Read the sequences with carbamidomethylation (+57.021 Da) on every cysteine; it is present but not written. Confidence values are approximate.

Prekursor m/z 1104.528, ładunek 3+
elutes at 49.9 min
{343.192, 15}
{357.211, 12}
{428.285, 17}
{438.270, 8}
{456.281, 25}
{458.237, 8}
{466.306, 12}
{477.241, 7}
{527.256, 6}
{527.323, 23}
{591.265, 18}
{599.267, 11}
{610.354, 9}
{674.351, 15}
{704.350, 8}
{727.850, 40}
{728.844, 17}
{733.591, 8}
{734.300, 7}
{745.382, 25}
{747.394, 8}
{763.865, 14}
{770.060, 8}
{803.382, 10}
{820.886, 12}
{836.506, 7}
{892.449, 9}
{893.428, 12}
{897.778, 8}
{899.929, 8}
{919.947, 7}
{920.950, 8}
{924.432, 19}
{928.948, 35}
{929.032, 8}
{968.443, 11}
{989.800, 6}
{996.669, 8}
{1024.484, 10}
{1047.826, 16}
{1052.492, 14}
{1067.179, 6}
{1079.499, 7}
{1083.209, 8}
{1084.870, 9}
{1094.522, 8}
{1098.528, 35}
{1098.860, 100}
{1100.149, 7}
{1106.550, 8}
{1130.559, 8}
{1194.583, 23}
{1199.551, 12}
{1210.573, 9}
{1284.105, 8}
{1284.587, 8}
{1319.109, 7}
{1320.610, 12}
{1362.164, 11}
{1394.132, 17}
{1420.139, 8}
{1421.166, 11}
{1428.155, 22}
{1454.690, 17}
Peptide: VATAIAM[Oxidation]AFDNAALHGTNAPSAFQGYLDQSNK picked at isotope +1
Reliability: fairly confident
Also possible: none close
Modifications: oxidation on M7
Molecular formula: C144H220N40O48S
Monoisotopic mass: 3309.5724 Da
Matched intensity: 59%
Bonds covered: 14 of 31
Protein match: Major capsid protein (14, Q9B0A7)
Neutral mass: 3310.562 Da (M+1 peak)
Residues whose order the peaks leave open: V1-A4, D10-A13, L14-N18, P20-A22, G25-Y26, D28-K32
Peak identities:
m/z 591.27: y5
m/z 704.35: y6
m/z 924.43: y8
m/z 1052.49: y9
m/z 1199.55: y10
m/z 1454.69: y13
m/z 727.85: y13 2+
m/z 1024.48: y19 2+
m/z 1319.11: y25 2+
m/z 1428.16: y27 2+
m/z 343.19: b4
m/z 456.28: b5
m/z 527.32: b6
m/z 674.35: b7
m/z 745.38: b8
m/z 892.45: b9
m/z 893.43: b18 2+
m/z 928.95: b19 2+
m/z 458.24: y4-H2O
m/z 438.27: b5-H2O
m/z 610.35: b7-CH4SO
m/z 919.95: b19-H2O 2+
m/z 428.29: a5
m/z 1098.53: parent-NH3 3+
m/z 357.21: ATAI internal
m/z 1098.86: parent-NH3 3+ isotope

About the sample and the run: Sample: Mycobacterium phage Bxb1. Conditions of this sample: material: purified phage particles; extract: SDS lysate, S-trap tryptic digest. Protein cleavage by trypsin. Note that the instrument was timsTOF Pro 2.